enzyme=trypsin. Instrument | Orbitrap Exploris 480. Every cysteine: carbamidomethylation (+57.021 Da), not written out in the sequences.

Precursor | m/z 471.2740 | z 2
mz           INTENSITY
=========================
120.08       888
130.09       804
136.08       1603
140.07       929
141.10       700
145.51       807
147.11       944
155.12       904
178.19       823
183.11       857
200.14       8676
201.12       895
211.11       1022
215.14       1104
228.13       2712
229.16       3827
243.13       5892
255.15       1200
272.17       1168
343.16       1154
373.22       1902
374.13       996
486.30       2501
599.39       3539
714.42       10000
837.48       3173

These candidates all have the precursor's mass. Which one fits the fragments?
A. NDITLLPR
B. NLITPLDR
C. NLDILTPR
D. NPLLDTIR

(C)
Number of matched b and y ions: 3 for A, 2 for B, 7 for C and 0 for D.

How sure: 99%
What each peak is: y(2) +PR at 272.17, y(3) +T at 373.22, y(4) +L at 486.30, y(5) +I at 599.39, y(6) +D at 714.42, b(2) +NL at 228.13, b(3) +D at 343.16, y(2)-NH3 at 255.15, b(2)-NH3 at 211.11, a(2) at 200.14, internal LT at 215.14